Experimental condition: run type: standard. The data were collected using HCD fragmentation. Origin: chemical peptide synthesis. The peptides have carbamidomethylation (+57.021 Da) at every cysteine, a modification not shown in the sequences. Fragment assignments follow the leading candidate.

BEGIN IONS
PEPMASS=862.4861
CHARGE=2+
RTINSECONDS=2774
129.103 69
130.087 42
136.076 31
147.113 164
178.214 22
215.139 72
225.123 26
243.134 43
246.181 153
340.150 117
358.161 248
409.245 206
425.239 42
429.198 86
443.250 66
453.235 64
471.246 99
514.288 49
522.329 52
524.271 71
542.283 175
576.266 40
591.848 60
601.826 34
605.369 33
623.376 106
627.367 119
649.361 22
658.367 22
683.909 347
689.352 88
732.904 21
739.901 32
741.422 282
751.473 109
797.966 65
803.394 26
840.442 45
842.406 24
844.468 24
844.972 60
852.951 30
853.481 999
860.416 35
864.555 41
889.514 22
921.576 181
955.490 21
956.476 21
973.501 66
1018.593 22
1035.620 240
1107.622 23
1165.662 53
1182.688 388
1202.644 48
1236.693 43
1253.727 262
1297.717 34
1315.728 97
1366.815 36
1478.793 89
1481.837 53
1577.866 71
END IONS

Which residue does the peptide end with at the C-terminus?
K, lysine.

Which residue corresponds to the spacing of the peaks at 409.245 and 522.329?
Measured gap 113.084 versus residue mass 113.084: a match to leucine or isoleucine (L/I).

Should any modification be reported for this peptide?
No reportable modification.

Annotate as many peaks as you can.
147.113 [y1 +K]; 246.181 [y2 +V]; 409.245 [y3 +Y]; 522.329 [y4 +I]; 623.376 [y5 +T]; 751.473 [y6 +K]; 864.555 [y7 +I]; 921.576 [y8 +G]; 1035.620 [y9 +N]; 1182.688 [y10 +F]; 591.848 [y10^2]; 1253.727 [y11 +A]; 627.367 [y11^2]; 1366.815 [y12 +L]; 683.909 [y12^2]; 1481.837 [y13 +D]; 741.422 [y13^2]; 797.966 [y14^2 +L]; 243.134 [b2 +EL]; 358.161 [b3 +D]; 471.246 [b4 +L]; 542.283 [b5 +A]; 689.352 [b6 +F]; 803.394 [b7 +N]; 860.416 [b8 +G]; 973.501 [b9 +I]; 1202.644 [b11 +KT]; 601.826 [b11^2]; 1315.728 [b12 +I]; 658.367 [b12^2]; 1478.793 [b13 +Y]; 739.901 [b13^2]; 1577.866 [b14 +V]; 129.103 [y1-H2O]; 130.087 [y1-NH3]; 605.369 [y5-H2O]; 1018.593 [y9-NH3]; 1165.662 [y10-NH3]; 1236.693 [y11-NH3]; 732.904 [y13-NH3^2]; 225.123 [b2-H2O]; 340.150 [b3-H2O]; 453.235 [b4-H2O]; 524.271 [b5-H2O]; 842.406 [b8-H2O]; 955.490 [b9-H2O]; 956.476 [b9-NH3]; 1297.717 [b12-H2O]; 649.361 [b12-H2O^2]; 215.139 [a2]; 443.250 [a4]; 514.288 [a5]; 853.481 [precursor-H2O^2]; 136.076 [Y immonium]

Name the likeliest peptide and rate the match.
ELDLAFNGIKTIYVK (confidence 99%)

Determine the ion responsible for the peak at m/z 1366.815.
Identity of m/z 1366.815: y12 - the last 12 residues (LAFNGIKTIYVK), charge 1+.

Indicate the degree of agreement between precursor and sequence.
The deviation from the calculated m/z of 862.4851 is +1.2 ppm.

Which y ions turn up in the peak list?
y1, y2, y3, y4, y5, y6, y7, y8, y9, y10, y11, y12, y13 and y14.